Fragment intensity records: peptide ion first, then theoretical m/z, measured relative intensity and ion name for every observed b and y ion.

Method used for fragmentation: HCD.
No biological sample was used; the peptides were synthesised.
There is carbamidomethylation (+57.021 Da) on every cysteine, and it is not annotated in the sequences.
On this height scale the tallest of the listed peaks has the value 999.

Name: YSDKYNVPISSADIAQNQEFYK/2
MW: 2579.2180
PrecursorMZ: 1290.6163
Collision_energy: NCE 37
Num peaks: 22
147.113 247 y1+
251.103 270 b2+
310.176 423 y2+
366.130 235 b3+
457.245 470 y3+
494.225 540 b4+
586.287 364 y4+
657.288 999 b5+
707.336 223 y12++
714.346 176 y5+
771.331 670 b6+
828.389 529 y6+
870.399 658 b7+
956.447 259 y7+
1027.484 517 y8+
1080.536 71 b9+
1140.568 259 y9+
1254.600 59 b11+
1255.595 176 y10+
1413.664 82 y12+
1500.697 129 y13+
1710.833 353 y15+

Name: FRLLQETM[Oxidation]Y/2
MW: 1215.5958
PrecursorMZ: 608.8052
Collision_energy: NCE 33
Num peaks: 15
182.081 649 y1+
304.177 420 b2+
329.117 969 y2+
329.705 160 b5++
394.227 120 b6++
417.261 220 b3+
430.164 270 y3+
444.751 180 b7++
518.268 60 b8++
530.345 899 b4+
658.404 999 b5+
687.265 20 y5+
787.446 969 b6+
888.494 619 b7+
1035.529 250 b8+

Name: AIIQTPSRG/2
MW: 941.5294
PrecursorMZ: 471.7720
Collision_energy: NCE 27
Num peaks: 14
185.128 519 b2+
208.616 30 y4++
298.213 130 b3+
319.172 20 y3+
323.169 50 y6++
379.711 240 y7++
416.225 549 y4+
426.271 30 b4+
436.253 10 y8++
517.273 959 y5+
527.319 40 b5+
645.331 999 y6+
711.404 10 b7+
758.416 789 y7+

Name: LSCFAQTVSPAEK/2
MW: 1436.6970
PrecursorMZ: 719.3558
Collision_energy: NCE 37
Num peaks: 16
147.113 100 y1+
201.123 120 b2+
276.155 180 y2+
347.193 100 y3+
361.154 90 b3+
444.245 999 y4+
508.222 10 b4+
531.277 599 y5+
579.260 20 b5+
630.346 150 y6+
731.393 260 y7+
859.452 110 y8+
930.489 250 y9+
1077.557 100 y10+
1237.588 20 y11+
1324.620 20 y12+

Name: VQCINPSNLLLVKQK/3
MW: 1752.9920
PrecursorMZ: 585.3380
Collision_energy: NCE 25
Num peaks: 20
228.134 240 b2+
275.171 10 y2+
388.165 100 b3+
403.266 30 y3+
501.249 10 b4+
502.335 30 y4+
570.361 110 y10++
615.292 30 b5+
615.419 50 y5+
627.382 170 y11++
683.924 170 y12++
728.503 40 y6+
763.940 999 y13++
827.969 50 y14++
841.587 10 y7+
913.420 10 b8+
955.630 20 y8+
1026.504 10 b9+
1139.715 40 y10+
1253.758 20 y11+

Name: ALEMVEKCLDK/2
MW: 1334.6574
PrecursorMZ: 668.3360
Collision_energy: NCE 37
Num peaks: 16
147.113 330 y1+
185.128 999 b2+
262.140 220 y2+
314.171 509 b3+
375.224 110 y3+
445.212 90 b4+
446.234 70 y7++
511.754 90 y8++
535.254 629 y4+
576.275 60 y9++
632.817 60 y10++
663.349 400 y5+
792.392 529 y6+
891.460 400 y7+
1022.501 380 y8+
1151.543 230 y9+

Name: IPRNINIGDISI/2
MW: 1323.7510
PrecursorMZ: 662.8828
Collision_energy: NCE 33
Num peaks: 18
132.102 120 y1+
219.134 430 y2+
332.218 10 y3+
354.711 70 b6++
367.245 10 b3+
411.253 30 b7++
439.764 10 b8++
481.288 30 b4+
497.277 220 b9++
594.372 50 b5+
597.336 30 b11++
708.415 210 b6+
821.499 90 b7+
878.521 70 b8+
993.548 999 b9+
1106.632 140 b10+
1193.664 50 b11+
1211.674 30 y11+

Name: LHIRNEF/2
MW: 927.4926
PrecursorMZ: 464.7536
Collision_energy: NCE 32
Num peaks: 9
166.086 120 y1+
251.150 490 b2+
364.234 40 b3+
382.214 60 b6++
408.212 899 y6++
565.273 230 y4+
678.357 999 y5+
763.421 30 b6+
815.416 150 y6+

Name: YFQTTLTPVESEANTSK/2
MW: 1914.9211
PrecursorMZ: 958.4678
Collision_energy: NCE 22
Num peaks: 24
147.113 10 y1+
234.145 40 y2+
311.139 70 b2+
335.193 30 y3+
439.198 180 b3+
449.235 30 y4+
520.273 40 y5+
540.245 130 b4+
641.293 110 b5+
649.315 20 y6+
754.377 180 b6+
803.402 170 y15++
855.425 240 b7+
865.390 60 y8+
876.936 20 y16++
964.458 20 y9+
1051.546 10 b9+
1061.511 999 y10+
1162.559 649 y11+
1180.589 10 b10+
1275.643 260 y12+
1376.690 130 y13+
1477.738 130 y14+
1605.797 10 y15+

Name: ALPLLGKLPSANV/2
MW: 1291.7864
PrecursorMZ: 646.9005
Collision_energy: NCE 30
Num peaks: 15
118.086 70 y1+
185.128 110 b2+
232.129 150 y2+
282.181 140 b3+
395.265 220 b4+
487.251 400 y5+
508.349 90 b5+
554.840 999 y11++
600.335 100 y6+
728.430 60 y7+
785.452 539 y8+
806.550 80 b8+
898.536 699 y9+
1011.620 90 y10+
1108.672 160 y11+

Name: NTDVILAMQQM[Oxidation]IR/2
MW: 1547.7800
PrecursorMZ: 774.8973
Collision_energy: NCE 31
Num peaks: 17
175.119 240 y1+
216.098 809 b2+
288.203 80 y2+
331.125 829 b3+
430.193 739 b4+
435.238 70 y3+
543.277 240 b5+
563.297 150 y4+
656.361 50 b6+
691.356 290 y5+
727.398 50 b7+
822.396 579 y6+
893.433 999 y7+
1006.517 999 y8+
1119.601 559 y9+
1218.670 90 y10+
1333.697 100 y11+

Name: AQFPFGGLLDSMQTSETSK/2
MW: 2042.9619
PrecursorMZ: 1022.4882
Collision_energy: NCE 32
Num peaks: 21
147.113 90 y1+
200.103 999 b2+
234.145 100 y2+
335.193 160 y3+
347.171 170 b3+
464.235 40 y4+
551.267 190 y5+
652.315 260 y6+
705.336 40 b7+
780.373 140 y7+
849.406 739 y16++
911.414 130 y8+
922.940 549 y17++
998.446 410 y9+
1113.473 529 y10+
1226.557 450 y11+
1339.641 110 y12+
1396.662 180 y13+
1453.684 959 y14+
1600.752 220 y15+
1697.805 410 y16+

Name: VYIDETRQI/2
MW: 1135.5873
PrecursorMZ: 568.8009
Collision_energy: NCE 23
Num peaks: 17
132.102 10 y1+
260.160 30 y2+
263.139 729 b2+
376.223 110 b3+
416.262 40 y3+
437.735 140 y7++
491.250 40 b4+
503.254 90 b8++
517.309 120 y4+
519.267 100 y8++
620.293 20 b5+
646.352 120 y5+
761.379 609 y6+
874.463 999 y7+
877.441 70 b7+
1005.500 40 b8+
1037.526 120 y8+